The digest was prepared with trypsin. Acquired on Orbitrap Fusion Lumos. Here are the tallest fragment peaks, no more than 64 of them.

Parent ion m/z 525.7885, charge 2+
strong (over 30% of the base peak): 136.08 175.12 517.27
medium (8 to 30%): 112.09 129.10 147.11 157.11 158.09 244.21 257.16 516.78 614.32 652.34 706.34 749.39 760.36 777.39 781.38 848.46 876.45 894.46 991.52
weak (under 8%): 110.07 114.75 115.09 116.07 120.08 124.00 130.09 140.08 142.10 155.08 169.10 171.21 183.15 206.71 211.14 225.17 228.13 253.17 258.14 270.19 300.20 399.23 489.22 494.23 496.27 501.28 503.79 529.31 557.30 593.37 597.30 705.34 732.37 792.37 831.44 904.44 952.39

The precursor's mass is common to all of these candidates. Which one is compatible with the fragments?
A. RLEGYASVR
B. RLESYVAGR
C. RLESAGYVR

The answer is C. Number of matched b and y ions: 8 for A, 7 for B and 10 for C.

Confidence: firm, 99%
Fragment matches: {"517.27": "parent-NH3^2+", "175.12": "y1", "136.08": "immonium Y", "777.39": "b7", "894.46": "y8", "876.45": "b8", "848.46": "a8", "614.32": "b6", "781.38": "y7", "652.34": "y6", "158.09": "y1-NH3", "257.16": "y2-NH3", "749.39": "a7", "516.78": "parent-H2O^2+", "760.36": "b7-NH3", "157.11": "y1-H2O", "112.09": "immonium R-NH3", "399.23": "b3", "557.30": "b5", "597.30": "b6-NH3", "253.17": "b2-NH3", "270.19": "b2", "529.31": "a5"}